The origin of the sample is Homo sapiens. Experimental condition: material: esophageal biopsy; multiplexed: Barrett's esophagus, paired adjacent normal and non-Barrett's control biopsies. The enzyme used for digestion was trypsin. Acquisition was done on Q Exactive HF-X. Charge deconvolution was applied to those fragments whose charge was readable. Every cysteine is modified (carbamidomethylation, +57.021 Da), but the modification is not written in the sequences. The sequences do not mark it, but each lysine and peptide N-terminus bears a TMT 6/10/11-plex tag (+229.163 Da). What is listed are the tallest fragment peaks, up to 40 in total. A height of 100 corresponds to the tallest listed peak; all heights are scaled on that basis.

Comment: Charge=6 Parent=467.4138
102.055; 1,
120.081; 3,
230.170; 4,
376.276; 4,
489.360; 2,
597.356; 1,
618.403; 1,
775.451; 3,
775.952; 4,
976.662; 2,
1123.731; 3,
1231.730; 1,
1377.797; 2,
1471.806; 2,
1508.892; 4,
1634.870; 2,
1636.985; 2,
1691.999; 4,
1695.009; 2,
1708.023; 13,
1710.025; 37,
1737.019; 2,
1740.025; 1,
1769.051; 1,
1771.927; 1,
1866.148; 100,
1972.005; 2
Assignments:
1471.81  b8
1634.87  b9 +Y
1771.93  b10 +H
1972.01  b12 +AE
102.06  immonium E
120.08  immonium F
230.17  intact tag
Top candidate: RSEKPNWDYHAEIQAFGHR [about even]
Observed mass: 2798.439 Da